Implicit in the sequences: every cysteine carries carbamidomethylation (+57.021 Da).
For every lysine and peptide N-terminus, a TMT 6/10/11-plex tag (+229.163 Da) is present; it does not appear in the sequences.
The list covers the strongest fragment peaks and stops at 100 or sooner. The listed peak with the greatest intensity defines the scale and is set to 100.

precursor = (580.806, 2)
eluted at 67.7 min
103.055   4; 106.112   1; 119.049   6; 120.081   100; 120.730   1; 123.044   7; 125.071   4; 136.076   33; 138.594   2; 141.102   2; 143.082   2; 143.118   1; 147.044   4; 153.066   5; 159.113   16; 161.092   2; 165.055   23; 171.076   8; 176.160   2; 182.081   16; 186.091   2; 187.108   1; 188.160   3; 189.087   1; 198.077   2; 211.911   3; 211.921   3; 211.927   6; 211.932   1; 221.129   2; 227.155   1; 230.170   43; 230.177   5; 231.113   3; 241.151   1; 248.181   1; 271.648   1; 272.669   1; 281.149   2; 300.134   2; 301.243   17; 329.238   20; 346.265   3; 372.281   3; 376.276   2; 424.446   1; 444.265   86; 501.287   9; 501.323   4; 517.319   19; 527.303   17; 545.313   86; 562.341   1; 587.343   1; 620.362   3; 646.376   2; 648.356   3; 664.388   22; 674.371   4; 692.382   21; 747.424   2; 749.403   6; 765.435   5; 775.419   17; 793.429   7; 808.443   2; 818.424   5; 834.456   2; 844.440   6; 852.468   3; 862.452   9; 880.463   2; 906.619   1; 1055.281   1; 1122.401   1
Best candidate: VDTFTSVY (firm)
Mods: only the fixed ones; Formula: C51[13C]4H82N9[15N]O17; Theoretical neutral mass: 1159.5964 Da; Cleavages seen: 7 of 7; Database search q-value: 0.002; Protein match: Small ribosomal subunit protein eS7 (RpS7, Q9VA91); Protein positions: 168-175; Protein's organism: Drosophila melanogaster; Precursor neutral mass: 1159.597 Da; Residues whose order the peaks leave open: none
Matched peaks:
120.081: imm(F)
136.076: imm(Y)
159.113: internal SV-CO
161.092: internal TS-CO
171.076: internal TS-H2O
182.081: y1
187.108: internal SV
189.087: internal TS
230.170: tag ion
281.149: y2
301.243: a1
329.238: b1
444.265: b2
517.319: a3
527.303: b3-H2O
545.313: b3
664.388: a4
674.371: b4-H2O
692.382: b4
765.435: a5
775.419: b5-H2O
793.429: b5
852.468: a6
862.452: b6-H2O
880.463: b6

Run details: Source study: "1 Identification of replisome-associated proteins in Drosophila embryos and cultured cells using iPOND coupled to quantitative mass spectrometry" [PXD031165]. Sample from Drosophila melanogaster. Sample details: material: whole embryos; time: 3-5 h after egg laying (post-MZT); extract: iPOND streptavidin pull-down of EdU-labelled nascent chromatin; multiplexed conditions: EdU pulse and thymidine chase replicates. The protease used was trypsin. Fragmentation used: HCD.